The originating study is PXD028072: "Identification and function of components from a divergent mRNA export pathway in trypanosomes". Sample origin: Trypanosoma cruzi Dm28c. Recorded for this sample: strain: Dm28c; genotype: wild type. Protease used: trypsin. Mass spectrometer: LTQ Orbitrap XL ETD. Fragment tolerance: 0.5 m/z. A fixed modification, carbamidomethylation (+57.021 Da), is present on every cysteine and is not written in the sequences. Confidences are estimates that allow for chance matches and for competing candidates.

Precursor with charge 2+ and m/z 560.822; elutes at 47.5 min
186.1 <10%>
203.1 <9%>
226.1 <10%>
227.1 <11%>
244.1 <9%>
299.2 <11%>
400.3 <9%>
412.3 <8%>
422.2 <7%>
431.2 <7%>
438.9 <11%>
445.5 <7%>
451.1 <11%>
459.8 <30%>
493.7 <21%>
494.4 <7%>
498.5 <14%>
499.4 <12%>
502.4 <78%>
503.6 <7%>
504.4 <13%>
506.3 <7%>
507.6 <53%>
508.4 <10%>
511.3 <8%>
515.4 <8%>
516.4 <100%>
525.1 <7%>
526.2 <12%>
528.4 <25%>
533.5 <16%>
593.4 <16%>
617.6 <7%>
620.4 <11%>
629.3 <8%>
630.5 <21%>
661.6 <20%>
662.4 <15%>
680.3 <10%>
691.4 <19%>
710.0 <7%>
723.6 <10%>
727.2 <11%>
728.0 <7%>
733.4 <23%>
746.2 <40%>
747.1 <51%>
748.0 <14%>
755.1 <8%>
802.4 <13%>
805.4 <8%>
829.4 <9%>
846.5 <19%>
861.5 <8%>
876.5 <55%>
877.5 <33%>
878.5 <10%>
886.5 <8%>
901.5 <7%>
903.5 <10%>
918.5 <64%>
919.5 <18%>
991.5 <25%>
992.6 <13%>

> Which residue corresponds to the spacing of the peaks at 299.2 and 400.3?
The gap is 101.1, which matches threonine (T), residue mass 101.0.

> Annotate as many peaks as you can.
516.4 = b9++; 918.5 = b8; 528.4 = b5; 691.4 = b6; 919.5 = b8 isotope; 593.4 = y5; 299.2 = b3; 186.1 = b2; 400.3 = b4; 203.1 = y2; 511.3 = b5-NH3; 412.3 = y4-H2O; 901.5 = b8-NH3

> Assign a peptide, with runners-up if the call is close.
GKITQYNLLA (confidence 99%)

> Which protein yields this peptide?
60S ribosomal protein L10 (ECC02_005312, A0A7J6Y4T4), residues 246 to 255; the same sequence is also encoded elsewhere (other genes: 1).